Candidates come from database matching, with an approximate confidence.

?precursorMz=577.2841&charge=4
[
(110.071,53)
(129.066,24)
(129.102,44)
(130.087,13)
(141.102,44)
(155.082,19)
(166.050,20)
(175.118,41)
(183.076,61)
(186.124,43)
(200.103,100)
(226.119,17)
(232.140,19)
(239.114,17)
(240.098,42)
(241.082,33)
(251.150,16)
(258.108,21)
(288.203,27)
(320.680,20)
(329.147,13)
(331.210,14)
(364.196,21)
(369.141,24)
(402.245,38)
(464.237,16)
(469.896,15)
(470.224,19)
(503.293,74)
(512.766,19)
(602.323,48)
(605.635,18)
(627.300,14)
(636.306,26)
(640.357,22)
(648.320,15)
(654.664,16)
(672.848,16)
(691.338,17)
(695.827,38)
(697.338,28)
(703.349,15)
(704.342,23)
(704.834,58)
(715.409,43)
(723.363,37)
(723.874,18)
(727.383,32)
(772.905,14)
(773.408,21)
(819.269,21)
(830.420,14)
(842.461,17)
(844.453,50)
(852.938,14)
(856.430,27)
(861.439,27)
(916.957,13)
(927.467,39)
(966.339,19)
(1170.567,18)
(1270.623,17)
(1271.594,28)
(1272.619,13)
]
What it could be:
1. AQEQQSLIHTN[+0.9840]QAESHTAVGR [65%]
2. AQEQQSLIHTNQ[+0.9840]AESHTAVGR [35%]
Same sequence; the site is what is uncertain.
Source protein: Multimerin-1 (MMRN1, Q13201)
Residues: 284-304
Assignments under the best match: 175.118 y1; 232.140 y2; 331.210 y3; 402.245 y4; 503.293 y5; 640.357 y6; 320.680 y6 2+; 727.383 y7; 364.196 y7 2+; 856.430 y8; 927.467 y9; 464.237 y9 2+; 1170.567 y11; 1271.594 y12; 636.306 y12 2+; 704.834 y13 2+; 470.224 y13 3+; 861.439 y16 2+; 200.103 b2; 329.147 b3; 627.300 y12-H2O 2+; 695.827 y13-H2O 2+; 916.957 y17-NH3 2+; 183.076 b2-NH3; 239.114 HT internal; 240.098 QE-H2O internal; 251.150 IH internal; 258.108 QE internal; 110.071 imm(H)

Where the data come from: The analysed material came from Homo sapiens. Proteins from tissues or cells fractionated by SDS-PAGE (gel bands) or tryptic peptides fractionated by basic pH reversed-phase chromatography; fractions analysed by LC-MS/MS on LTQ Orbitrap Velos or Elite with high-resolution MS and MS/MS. The sample: clinical group: histologically normal; time: adult; material: platelets; extract: SDS-PAGE gel protein fractionation; method: gel fractionation, LTQ Orbitrap Elite; fraction: 02. Digest: trypsin. The fragmentation method was HCD.